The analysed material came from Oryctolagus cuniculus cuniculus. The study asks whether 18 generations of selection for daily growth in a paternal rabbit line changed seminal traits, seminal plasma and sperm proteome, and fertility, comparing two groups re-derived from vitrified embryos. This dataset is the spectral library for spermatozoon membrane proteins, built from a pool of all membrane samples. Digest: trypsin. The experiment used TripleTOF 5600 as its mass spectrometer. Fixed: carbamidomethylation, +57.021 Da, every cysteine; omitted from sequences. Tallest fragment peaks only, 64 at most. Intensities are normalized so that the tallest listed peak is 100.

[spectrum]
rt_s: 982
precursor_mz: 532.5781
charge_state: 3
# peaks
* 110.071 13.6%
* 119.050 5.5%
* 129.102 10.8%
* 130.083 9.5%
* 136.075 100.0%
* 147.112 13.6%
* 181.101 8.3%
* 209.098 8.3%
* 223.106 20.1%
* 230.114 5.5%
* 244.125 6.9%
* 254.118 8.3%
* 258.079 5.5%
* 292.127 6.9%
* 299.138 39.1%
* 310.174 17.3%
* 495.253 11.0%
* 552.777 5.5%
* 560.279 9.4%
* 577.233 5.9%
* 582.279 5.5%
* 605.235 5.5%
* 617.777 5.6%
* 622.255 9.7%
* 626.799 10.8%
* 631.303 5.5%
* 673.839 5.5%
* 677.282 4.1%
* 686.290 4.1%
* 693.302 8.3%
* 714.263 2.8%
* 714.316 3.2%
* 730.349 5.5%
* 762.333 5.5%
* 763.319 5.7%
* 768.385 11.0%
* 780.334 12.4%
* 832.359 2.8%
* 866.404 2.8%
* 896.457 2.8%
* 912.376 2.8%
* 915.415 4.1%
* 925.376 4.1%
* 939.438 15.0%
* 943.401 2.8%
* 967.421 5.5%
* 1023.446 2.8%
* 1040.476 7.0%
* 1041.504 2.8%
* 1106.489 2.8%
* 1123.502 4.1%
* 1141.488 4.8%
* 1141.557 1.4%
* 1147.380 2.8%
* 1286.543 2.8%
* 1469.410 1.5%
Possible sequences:
1. YYQTTGNHASYYK	99%
PTMs: none; Elemental formula: C73H98N18O23; Matched intensity: 52%; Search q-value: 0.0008; Neutral mass: 1594.712 Da; Residues whose order the peaks leave open: Y1-T4, N7-H8
Identified fragments: y1+ (147.112) | y2+ (310.174) | y4+ (560.279) | y5+ (631.303) | y8+ (939.438) | y9+ (1040.476) | b6+ (714.316) | b10+ (1123.502) | b11+ (1286.543) | y1-H2O+ (129.102) | y9-NH3+ (1023.446) | a2+ (299.138) | int(QT) (230.114) | int(YQ) (292.127) | Imm-H (110.071) | Imm-Y (136.075)